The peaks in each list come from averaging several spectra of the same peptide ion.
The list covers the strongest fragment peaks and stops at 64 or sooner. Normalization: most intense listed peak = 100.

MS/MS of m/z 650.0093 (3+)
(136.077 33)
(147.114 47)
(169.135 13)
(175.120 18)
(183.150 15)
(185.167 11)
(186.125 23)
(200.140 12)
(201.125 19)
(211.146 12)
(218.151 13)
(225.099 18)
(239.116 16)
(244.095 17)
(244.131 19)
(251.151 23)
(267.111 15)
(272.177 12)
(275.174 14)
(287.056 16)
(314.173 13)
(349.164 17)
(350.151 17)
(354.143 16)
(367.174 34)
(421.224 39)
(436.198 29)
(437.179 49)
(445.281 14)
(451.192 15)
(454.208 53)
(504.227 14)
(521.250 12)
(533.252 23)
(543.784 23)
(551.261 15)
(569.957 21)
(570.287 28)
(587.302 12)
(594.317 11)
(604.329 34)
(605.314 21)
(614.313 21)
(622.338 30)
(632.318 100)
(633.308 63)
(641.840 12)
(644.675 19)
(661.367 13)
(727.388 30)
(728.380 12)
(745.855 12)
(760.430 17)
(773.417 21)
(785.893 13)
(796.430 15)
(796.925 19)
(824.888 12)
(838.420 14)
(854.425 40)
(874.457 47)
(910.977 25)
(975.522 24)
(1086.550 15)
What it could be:
1. KAGGNVEAFVTTDNVAVGAK - 99%
Modifications: none; Bonds covered: 9 of 19; Source protein: D-allose-binding periplasmic protein (alsB, P39265); Protein positions: 124-143; Taxon: Escherichia coli; Order taken from the database: K1-A2, G3-A8, D13-V15, A16-V17
Fragment assignments: y1 147.11, b2 200.14, y2-NH3 201.13, y2 218.15, y3 275.17, y5 445.28, b8 727.39, b8 iso1 728.38, y8 773.42, b9 874.46, y10 975.52

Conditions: Species sampled: Escherichia coli. Fragment ions were generated by HCD.